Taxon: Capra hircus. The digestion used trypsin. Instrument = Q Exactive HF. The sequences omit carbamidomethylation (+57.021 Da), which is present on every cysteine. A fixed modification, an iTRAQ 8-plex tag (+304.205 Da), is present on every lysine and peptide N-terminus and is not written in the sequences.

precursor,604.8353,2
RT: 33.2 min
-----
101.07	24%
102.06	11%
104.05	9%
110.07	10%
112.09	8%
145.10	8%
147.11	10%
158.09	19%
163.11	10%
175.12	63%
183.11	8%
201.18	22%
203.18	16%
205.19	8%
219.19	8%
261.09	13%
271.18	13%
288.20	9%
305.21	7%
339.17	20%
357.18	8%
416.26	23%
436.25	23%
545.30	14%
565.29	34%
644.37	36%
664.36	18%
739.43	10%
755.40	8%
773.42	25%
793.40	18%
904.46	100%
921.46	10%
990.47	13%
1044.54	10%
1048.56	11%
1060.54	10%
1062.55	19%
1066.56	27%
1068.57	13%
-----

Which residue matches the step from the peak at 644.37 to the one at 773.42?
Observed 129.05, residue mass 129.04, matched to glutamate (E).

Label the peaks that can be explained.
* 101.07 = immonium Q
* 102.06 = immonium E
* 104.05 = immonium M
* 112.09 = immonium R-NH3
* 158.09 = y1-NH3
* 175.12 = y1
* 271.18 = y2-NH3
* 288.20 = y2
* 339.17 = internal VEQ-H2O
* 357.18 = internal VEQ
* 416.26 = y3
* 436.25 = b1
* 545.30 = y4
* 565.29 = b2
* 644.37 = y5
* 664.36 = b3
* 755.40 = y6-H2O
* 773.42 = y6
* 793.40 = b4
* 904.46 = b5-NH3
* 921.46 = b5

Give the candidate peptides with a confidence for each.
MEVEQLR
Confidence in the match: confident, 99%

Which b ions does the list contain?
b1, b2, b3, b4 and b5.